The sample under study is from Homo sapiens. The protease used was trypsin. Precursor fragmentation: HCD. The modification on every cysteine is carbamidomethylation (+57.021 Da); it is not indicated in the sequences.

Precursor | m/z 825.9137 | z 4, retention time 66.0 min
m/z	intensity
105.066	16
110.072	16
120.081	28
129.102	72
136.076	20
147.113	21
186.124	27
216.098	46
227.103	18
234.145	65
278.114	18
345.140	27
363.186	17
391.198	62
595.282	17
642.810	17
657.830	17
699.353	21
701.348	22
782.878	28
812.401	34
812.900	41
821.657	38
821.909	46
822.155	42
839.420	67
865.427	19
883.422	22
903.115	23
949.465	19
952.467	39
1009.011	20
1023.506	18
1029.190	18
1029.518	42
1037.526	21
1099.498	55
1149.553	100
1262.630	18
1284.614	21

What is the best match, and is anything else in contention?
SQELHLRPESHSYLPELGKSEMEFIESK
Match probability: 0.99
Runners-up: nothing close

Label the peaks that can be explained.
147.113,y1
234.145,y2
363.186,y3
883.422,y7
1099.498,y9
1284.614,y11
642.810,y11++
699.353,y12++
812.401,y14++
1029.190,y26+++
216.098,b2
345.140,b3
595.282,b5
657.830,b11++
701.348,b12++
782.878,b13++
839.420,b14++
952.467,b16++
1009.011,b17++
1037.526,b18++
129.102,y1-H2O
821.657,parent-NH3++++
186.124,internal GK
227.103,internal PE
110.072,imm(H)
120.081,imm(F)
136.076,imm(Y)
812.900,y14++ 13C
821.909,parent-NH3++++ 13C
822.155,parent-NH3++++ 13C2
1029.518,y26+++ 13C

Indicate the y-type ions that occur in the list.
y1, y2, y3, y7, y9, y11, y12, y14 and y26.

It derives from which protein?
Nuclear receptor corepressor 2 (NCOR2, Q9Y618), residues 79 to 106.